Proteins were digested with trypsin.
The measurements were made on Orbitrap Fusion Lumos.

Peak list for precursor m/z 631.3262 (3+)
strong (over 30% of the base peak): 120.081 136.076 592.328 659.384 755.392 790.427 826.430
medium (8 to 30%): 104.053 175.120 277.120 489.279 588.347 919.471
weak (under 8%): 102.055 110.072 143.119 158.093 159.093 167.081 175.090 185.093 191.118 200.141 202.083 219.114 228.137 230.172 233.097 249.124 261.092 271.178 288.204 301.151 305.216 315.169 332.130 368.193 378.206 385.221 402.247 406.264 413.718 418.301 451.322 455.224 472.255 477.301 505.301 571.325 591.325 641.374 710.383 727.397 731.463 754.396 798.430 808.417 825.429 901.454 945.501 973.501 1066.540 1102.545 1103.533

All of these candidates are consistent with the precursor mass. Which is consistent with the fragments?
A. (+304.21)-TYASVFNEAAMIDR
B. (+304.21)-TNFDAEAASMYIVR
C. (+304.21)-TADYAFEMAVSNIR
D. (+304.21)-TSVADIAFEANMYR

C

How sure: 0.99
Interpreted peaks: 175.120 = y1; 288.204 = y2; 402.247 = y3; 489.279 = y4; 588.347 = y5; 659.384 = y6; 790.427 = y7; 919.471 = y8; 1066.540 = y9; 406.264 = b1; 477.301 = b2; 592.328 = b3; 755.392 = b4; 826.430 = b5; 973.501 = b6; 1102.545 = b7; 158.093 = y1-NH3; 271.178 = y2-NH3; 385.221 = y3-NH3; 472.255 = y4-NH3; 571.325 = y5-NH3; 641.374 = y6-H2O; 901.454 = y8-H2O; 808.417 = b5-H2O; 727.397 = a4; 798.430 = a5; 945.501 = a6; 191.118 = int. AF-CO; 200.141 = int. NI-CO; 202.083 = int. SN; 219.114 = int. AF; 228.137 = int. NI; 233.097 = int. EM-CO; 249.124 = int. FE-CO; 261.092 = int. EM; 277.120 = int. FE; 301.151 = int. VSN; 315.169 = int. SNI; 332.130 = int. EMA; 102.055 = imm. E; 104.053 = imm. M; 120.081 = imm. F; 136.076 = imm. Y; 305.216 = tag ion